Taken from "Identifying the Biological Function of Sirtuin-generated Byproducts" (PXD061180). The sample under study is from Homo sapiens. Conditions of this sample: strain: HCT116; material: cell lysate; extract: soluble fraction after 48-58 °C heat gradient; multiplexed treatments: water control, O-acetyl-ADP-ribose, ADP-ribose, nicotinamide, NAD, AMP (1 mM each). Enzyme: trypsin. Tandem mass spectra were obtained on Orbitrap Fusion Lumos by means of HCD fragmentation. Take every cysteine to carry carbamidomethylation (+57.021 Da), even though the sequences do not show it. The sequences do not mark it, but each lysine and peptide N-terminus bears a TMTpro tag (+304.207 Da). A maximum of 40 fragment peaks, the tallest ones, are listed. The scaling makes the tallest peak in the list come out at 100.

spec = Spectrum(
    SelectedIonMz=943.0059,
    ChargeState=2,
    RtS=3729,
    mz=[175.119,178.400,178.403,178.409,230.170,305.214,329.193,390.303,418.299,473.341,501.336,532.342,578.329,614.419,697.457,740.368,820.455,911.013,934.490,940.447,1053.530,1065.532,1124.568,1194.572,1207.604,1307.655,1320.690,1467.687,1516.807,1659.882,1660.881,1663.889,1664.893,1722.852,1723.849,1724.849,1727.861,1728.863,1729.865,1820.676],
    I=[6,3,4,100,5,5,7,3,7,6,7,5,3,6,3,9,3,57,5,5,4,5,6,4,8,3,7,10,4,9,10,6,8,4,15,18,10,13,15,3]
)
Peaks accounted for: 175.119 is y1, 329.193 is y3, 740.368 is y8, 940.447 is y10, 1053.530 is y11, 1124.568 is y12, 501.336 is b2, 614.419 is b3, 1207.604 is y13-64, 1320.690 is y14-64, 697.457 is b4-64, 473.341 is a2, 911.013 is precursor-64^2, 934.490 is precursor-17^2, 305.214 is cleaved tag
ID: PVLM[+15.9949]ALAEGPGAEGPR (confidence 85%)
Formula: C76[13C]7H138N20[15N]2O25S
Precursor error: -6.7 ppm
Share of listed intensity explained: 34%
Protein: Transcription intermediary factor 1-beta (TRIM28, Q13263)
Organism: Homo sapiens
Precursor neutral mass: 1883.997 Da
Order taken from the database: P1-V2, A7-E8, G9-E13, G14-P15